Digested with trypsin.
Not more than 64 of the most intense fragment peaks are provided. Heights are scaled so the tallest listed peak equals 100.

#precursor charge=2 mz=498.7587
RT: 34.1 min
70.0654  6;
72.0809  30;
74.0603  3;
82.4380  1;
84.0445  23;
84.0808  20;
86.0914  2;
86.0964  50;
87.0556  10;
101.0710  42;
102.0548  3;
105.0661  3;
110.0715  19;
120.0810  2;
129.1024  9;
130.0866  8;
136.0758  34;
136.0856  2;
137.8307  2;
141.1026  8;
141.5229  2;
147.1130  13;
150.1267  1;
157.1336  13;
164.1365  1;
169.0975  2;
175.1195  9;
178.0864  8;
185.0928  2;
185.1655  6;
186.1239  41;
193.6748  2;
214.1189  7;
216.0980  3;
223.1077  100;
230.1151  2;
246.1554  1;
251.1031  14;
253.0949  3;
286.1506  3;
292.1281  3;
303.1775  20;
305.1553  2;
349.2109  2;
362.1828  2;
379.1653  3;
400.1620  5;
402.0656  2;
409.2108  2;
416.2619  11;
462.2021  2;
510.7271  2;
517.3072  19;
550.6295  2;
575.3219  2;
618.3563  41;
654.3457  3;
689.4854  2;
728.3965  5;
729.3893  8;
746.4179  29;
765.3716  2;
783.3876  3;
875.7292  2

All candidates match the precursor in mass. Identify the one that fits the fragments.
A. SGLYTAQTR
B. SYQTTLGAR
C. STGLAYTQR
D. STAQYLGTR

SYQTTLGAR, option B. For the b and y ions, the match counts are 1 for A, 9 for B, 2 for C and 1 for D.

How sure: 99%
Peak identities: 223.1077 a(2)+, 86.0964 immonium L/I, 101.0710 immonium Q, 618.3563 y(6)+, 136.0758 immonium Y, 746.4179 y(7)+, 84.0445 immonium Q-NH3, 303.1775 y(3)+, 517.3072 y(5)+, 251.1031 b(2)+, 416.2619 y(4)+, 175.1195 y(1)+, 729.3893 y(7)-NH3+, 728.3965 y(7)-H2O+, 74.0603 immonium T, 286.1506 y(3)-NH3+, 379.1653 b(3)+, 292.1281 int YQ, 230.1151 int QT, 462.2021 b(4)-H2O+, 246.1554 y(2)+